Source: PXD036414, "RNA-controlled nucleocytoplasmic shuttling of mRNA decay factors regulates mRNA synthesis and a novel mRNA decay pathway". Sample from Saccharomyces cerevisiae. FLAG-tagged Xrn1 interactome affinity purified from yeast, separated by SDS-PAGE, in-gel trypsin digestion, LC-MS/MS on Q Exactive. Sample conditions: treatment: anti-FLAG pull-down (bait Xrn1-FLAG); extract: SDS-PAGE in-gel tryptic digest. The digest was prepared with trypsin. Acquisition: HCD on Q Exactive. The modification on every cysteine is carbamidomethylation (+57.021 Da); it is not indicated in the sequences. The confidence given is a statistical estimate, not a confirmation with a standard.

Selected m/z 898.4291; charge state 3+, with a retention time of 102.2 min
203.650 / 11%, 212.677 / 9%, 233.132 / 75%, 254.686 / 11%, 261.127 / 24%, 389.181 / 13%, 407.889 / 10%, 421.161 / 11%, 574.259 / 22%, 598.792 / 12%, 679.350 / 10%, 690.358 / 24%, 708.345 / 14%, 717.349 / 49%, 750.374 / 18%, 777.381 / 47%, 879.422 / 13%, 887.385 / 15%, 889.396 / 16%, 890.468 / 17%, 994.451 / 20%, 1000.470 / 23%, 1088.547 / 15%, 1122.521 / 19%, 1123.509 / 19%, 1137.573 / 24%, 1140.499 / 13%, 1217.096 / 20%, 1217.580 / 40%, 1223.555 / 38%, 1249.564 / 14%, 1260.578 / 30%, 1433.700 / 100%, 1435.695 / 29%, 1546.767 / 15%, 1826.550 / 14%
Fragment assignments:
mz,ion
679.350,y5
750.374,y6
879.422,y7
994.451,y8
1122.521,y9
1223.555,y10
1433.700,y12
717.349,y12++
1546.767,y13
1217.096,y20++
261.127,b2
421.161,b3
574.259,b9++
1260.578,b10
708.345,y12-H2O++
777.381,b13-H2O++
233.132,a2
ID: M(+15.99)LCVFNTHQIPLTQDEAEFLDR (90%)
PTMs: oxidation on M1
Calculated mass: 2692.2625 Da
Intensity explained: 61%
Bond coverage: 10 of 21
Protein: Antiviral helicase SKI2 (SKI2, P35207)
Protein positions: 1185-1206
Neutral mass: 2692.265 Da